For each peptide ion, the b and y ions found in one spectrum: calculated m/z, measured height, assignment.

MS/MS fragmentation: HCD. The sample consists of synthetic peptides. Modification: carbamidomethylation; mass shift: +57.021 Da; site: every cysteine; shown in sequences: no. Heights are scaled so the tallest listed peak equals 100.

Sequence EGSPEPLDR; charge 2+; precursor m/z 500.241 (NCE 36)
[175.119, 20] = y1|[187.071, 6] = b2|[250.645, 8] = y4(2+)|[274.103, 1] = b3|[290.146, 5] = y2|[363.693, 8] = y6(2+)|[371.156, 1] = b4|[403.230, 4] = y3|
[407.209, 1] = y7(2+)|[500.283, 100] = y4|[629.325, 11] = y5|[726.378, 25] = y6|[813.410, 3] = y7|[870.432, 2] = y8

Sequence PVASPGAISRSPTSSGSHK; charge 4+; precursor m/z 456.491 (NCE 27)
[147.113, 5] = y1|[197.128, 12] = b2|[258.132, 6] = y5(2+)|[268.166, 8] = b3|[284.172, 4] = y2|[301.648, 8] = y6(2+)|[355.198, 28] = b4|[371.204, 2] = y3|
[415.218, 10] = y12(3+)|[428.225, 14] = y4|[438.897, 3] = y13(3+)|[468.767, 2] = b10(2+)|[490.255, 41] = y15(3+)|[509.272, 37] = b6|[512.283, 12] = b11(2+)|[515.257, 19] = y5|
[519.266, 6] = y16(3+)|[522.265, 6] = y10(2+)|[565.781, 100] = y11(2+)|[580.309, 41] = b7|[602.289, 31] = y6|[611.333, 4] = b13(2+)|[622.323, 56] = y12(2+)|[654.849, 2] = b14(2+)|
[657.842, 21] = y13(2+)|[686.352, 25] = y14(2+)|[703.337, 3] = y7|[734.879, 14] = y15(2+)|[778.395, 3] = y16(2+)|[800.390, 2] = y8|[936.526, 2] = b10

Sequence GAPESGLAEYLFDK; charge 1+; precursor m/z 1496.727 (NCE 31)
[147.113, 13] = y1|[262.140, 24] = y2|[409.208, 51] = y3|[522.292, 37] = y4|[612.299, 35] = b7|[683.336, 34] = b8|[685.356, 97] = y5|[812.378, 52] = b9|
[814.398, 72] = y6|[885.435, 72] = y7|[975.442, 46] = b10|[998.519, 13] = y8|[1055.541, 32] = y9|[1088.526, 29] = b11|[1142.573, 49] = y10|[1235.594, 18] = b12|
[1368.668, 100] = y12